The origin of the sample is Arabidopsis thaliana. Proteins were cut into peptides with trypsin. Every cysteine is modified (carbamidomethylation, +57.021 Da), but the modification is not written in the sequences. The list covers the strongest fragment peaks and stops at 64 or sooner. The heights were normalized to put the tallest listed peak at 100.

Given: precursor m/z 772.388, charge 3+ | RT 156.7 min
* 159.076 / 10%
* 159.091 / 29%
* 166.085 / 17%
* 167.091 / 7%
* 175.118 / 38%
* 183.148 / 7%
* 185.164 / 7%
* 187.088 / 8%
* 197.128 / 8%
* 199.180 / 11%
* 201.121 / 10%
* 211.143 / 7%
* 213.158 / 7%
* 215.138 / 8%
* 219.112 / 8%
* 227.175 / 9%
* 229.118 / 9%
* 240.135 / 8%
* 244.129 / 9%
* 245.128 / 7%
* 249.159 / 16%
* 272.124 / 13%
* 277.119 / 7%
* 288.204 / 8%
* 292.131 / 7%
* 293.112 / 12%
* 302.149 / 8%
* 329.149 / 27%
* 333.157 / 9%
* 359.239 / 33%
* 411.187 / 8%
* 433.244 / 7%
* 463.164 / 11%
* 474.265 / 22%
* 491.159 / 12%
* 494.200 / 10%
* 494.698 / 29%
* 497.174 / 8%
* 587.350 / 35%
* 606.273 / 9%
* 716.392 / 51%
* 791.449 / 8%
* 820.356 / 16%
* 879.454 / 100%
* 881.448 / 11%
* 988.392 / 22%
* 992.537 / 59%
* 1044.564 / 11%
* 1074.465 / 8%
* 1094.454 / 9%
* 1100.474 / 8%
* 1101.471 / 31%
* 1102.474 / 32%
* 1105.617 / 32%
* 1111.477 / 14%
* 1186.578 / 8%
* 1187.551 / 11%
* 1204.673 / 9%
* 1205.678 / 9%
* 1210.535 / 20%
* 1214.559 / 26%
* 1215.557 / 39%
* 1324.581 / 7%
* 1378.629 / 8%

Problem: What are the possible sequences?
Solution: DGVSEGQFYQVLLYELDAIR (0.99)

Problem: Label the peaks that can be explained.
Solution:
y1	175.118
internal VL-CO	185.164
internal LL-CO	199.180
internal LD-CO	201.121
internal VL	213.158
internal LL	227.175
internal LD	229.118
a3	244.129
b3	272.124
y2	288.204
internal YE	293.112
internal GQF	333.157
y3	359.239
y4	474.265
y5	587.350
y6	716.392
y7	879.454
y8	992.537
y9	1105.617
b10	1111.477
b11	1210.535

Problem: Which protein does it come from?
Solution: Protein argonaute 10 (AGO10, Q9XGW1), residues 795 to 814 (not unique: other genes encoding it, 3).